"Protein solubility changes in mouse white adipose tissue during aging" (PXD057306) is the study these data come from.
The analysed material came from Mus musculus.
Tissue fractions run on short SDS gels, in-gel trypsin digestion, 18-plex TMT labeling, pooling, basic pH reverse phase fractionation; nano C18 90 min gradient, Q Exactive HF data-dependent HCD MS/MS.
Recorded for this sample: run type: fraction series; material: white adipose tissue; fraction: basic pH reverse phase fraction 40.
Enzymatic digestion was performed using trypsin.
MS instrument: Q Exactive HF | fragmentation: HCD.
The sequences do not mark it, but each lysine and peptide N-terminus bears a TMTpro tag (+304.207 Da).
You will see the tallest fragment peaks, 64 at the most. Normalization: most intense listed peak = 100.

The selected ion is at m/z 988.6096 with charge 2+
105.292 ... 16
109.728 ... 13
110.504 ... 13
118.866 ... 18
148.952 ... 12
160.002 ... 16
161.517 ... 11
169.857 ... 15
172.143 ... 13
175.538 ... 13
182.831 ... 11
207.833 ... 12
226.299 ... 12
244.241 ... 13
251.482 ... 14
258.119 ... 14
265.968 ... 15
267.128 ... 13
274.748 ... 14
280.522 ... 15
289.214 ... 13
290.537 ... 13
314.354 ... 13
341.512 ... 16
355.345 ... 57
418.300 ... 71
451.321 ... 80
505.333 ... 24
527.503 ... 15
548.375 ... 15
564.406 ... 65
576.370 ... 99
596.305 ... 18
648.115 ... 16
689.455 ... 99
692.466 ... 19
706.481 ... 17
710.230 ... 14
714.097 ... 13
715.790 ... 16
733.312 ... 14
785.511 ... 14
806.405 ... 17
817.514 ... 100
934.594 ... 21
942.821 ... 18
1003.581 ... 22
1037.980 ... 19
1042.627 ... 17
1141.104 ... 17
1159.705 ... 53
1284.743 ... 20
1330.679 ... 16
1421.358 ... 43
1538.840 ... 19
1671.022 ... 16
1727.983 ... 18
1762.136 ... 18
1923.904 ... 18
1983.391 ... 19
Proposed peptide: LSALQPQIEQLK
Confidence: confident
Formula: C77[13C]14H156N18[15N]4O25
Calculated mass: 1975.1963 Da
Error: +4.2 ppm
Measured neutral mass: 1975.205 Da
Peak labels: 418.300 b(1), 451.321 y(1), 505.333 b(2), 548.375 a(3), 564.406 y(2), 576.370 b(3), 596.305 internal PQIEQ, 689.455 b(4), 692.466 y(3), 817.514 b(5), 934.594 y(5), 1042.627 b(7), 1159.705 y(7), 1284.743 b(9)